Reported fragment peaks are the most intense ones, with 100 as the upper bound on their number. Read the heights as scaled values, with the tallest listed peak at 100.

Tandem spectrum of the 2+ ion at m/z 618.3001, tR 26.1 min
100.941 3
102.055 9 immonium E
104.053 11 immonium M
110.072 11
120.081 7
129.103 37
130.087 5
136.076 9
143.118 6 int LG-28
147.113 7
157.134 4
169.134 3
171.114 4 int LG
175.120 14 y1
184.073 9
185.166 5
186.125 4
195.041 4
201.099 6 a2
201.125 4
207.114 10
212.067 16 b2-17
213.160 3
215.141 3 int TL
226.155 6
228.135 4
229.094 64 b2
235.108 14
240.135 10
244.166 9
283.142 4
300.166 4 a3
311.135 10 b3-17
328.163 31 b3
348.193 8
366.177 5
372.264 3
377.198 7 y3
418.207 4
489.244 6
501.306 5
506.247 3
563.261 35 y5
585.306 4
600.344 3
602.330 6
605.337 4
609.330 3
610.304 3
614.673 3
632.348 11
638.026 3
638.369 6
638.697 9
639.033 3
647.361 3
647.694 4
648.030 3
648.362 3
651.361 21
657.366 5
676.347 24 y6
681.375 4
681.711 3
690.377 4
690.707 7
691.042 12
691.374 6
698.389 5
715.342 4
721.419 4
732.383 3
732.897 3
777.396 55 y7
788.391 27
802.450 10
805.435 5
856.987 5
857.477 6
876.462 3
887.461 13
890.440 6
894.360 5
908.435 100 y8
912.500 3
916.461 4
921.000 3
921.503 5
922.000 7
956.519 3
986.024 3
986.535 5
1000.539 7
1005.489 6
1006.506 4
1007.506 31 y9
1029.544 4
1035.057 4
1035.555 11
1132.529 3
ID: NNVMTLGEAMR [confident, 99%]
Elemental formula: C49H86N16O17S2
Theoretical neutral mass: 1234.5798 Da
Precursor error: +4.7 ppm
Intensity explained: 46%
Cleavages seen: 7 of 10
From protein: Superfamily II DNA or RNA helicase, SNF2 family (SAMN02745219_02392, A0A1M6IPZ6)
Residues: 511-521
Precursor neutral mass: 1234.586 Da

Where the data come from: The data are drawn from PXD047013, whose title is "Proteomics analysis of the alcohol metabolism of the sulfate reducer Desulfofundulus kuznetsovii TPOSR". Organism of origin: Desulfofundulus sp. TPOSR. Recorded for this sample: strain: TPOSR (DSM 110707); genome: GCF_011393055.1; material: cells; treatment: lactate (20 mM) as electron donor; time: mid-exponential phase. Peptides were produced with trypsin as the protease. The instrument was Orbitrap Exploris 480, and the fragmentation method was HCD.